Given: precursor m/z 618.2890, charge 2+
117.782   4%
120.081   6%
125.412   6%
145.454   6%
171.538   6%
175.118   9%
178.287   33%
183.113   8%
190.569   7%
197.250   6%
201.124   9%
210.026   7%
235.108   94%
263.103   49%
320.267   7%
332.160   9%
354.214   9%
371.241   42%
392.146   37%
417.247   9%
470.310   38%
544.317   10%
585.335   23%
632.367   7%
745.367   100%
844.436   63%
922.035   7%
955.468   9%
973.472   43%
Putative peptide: DFEVC[+57.0215]DVPVR [very strong, 99%]
Modifications: carbamidomethylation on C5; Chemical formula: C53H82N14O18S; Calculated monoisotopic mass: 1234.5652 Da; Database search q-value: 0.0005; From protein: Coatomer subunit beta' (beta'COP, O62621); Residues whose order the peaks leave open: D1-F2, P8-V9
Fragment matches:
745.367,y6
235.108,a2
844.436,y7
263.103,b2
973.472,y8
371.241,y3
470.310,y4
392.146,b3
585.335,y5
175.118,y1
955.468,y8-H2O
354.214,y3-NH3
120.081,imm. F

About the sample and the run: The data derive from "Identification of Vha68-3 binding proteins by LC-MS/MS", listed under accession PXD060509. The biological source of the sample is Drosophila melanogaster. Conditions of this sample: strain: S2 cell line; material: cells; extract: anti-HA immunoprecipitate, in-gel digest. Protease for the digest: trypsin. Which instrument? Orbitrap Fusion Lumos. Charge deconvolution was applied to those fragments whose charge was readable.